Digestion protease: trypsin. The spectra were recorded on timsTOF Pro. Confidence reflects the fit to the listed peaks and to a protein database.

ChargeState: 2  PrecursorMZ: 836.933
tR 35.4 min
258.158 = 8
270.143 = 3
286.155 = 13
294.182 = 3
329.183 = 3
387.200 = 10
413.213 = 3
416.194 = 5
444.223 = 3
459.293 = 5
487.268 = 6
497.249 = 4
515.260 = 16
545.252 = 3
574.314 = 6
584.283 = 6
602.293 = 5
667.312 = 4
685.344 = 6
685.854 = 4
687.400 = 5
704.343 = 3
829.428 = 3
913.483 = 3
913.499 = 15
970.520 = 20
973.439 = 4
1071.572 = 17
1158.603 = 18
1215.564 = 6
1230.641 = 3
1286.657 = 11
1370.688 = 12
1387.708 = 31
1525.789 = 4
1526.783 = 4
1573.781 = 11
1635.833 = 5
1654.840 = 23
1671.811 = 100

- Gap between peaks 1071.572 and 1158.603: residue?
  The gap is 87.031, which matches serine (S), residue mass 87.032.

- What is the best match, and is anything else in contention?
  VWTGASTGPELDGALAK, high

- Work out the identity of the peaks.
  459.293 -> y_5; 574.314 -> y_6; 687.400 -> y_7; 913.499 -> y_9; 970.520 -> y_10; 1071.572 -> y_11; 1158.603 -> y_12; 1286.657 -> y_14; 1387.708 -> y_15; 1573.781 -> y_16; 286.155 -> b_2; 387.200 -> b_3; 444.223 -> b_4; 515.260 -> b_5; 602.293 -> b_6; 1370.688 -> y_15-NH3; 497.249 -> b_5-H2O; 584.283 -> b_6-H2O; 258.158 -> a_2; 487.268 -> a_5; 416.194 -> int(WTGA)

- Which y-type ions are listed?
  y5, y6, y7, y9, y10, y11, y12, y14, y15 and y16.

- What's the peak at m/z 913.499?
  That's y_9 at m/z 913.499, in other words the last 9 residues (PELDGALAK), charge 1+.

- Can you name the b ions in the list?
  b2, b3, b4, b5 and b6.